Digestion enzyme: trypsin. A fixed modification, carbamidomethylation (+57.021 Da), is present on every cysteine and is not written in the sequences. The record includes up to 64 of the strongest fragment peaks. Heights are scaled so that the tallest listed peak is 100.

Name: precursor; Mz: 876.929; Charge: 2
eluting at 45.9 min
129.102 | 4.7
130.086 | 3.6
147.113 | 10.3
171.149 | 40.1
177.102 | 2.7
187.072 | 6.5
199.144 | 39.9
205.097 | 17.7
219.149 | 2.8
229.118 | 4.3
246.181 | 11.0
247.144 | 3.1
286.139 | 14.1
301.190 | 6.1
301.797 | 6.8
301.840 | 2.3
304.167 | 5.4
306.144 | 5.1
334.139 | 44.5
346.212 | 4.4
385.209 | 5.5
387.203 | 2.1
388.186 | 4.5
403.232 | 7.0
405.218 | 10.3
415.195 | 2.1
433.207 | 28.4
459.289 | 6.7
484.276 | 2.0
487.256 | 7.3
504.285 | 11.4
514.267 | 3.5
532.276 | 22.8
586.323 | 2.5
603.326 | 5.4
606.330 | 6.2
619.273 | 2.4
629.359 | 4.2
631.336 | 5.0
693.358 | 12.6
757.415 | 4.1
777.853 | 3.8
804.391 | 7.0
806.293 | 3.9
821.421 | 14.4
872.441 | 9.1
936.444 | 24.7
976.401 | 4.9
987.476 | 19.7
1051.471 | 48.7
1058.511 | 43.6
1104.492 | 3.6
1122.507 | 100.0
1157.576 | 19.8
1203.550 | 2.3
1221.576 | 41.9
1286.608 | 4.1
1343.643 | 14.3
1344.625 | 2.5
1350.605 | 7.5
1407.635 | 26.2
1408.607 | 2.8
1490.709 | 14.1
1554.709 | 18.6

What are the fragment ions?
{"y1": 147.113, "y2": 246.181, "y4": 459.289, "y5": 606.330, "y6": 693.358, "y7": 821.421, "y8": 936.444, "y9": 1051.471, "y10": 1122.507, "y11": 1221.576, "y12": 1350.605, "y13": 1407.635, "y14": 1554.709, "y14^2+": 777.853, "b2": 199.144, "b3": 346.212, "b4": 403.232, "b5": 532.276, "b6": 631.336, "b13": 1408.607, "y1-18": 129.102, "y1-17": 130.086, "y6-64": 629.359, "y7-64": 757.415, "y7-17": 804.391, "y8-64": 872.441, "y9-64": 987.476, "y10-64": 1058.511, "y10-18": 1104.492, "y11-64": 1157.576, "y11-18": 1203.550, "y13-64": 1343.643, "y14-64": 1490.709, "b5-18": 514.267, "a2": 171.149, "internal FG-28": 177.102, "internal GE": 187.072, "internal FG": 205.097, "internal VF-28": 219.149, "internal EV": 229.118, "internal VF": 247.144, "internal GEV": 286.139, "internal VFG": 304.167, "internal FGE": 334.139, "internal VFGE": 433.207}

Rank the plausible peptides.
VVFGEVADDQSM[Oxidation]NVVK
P(correct): 99%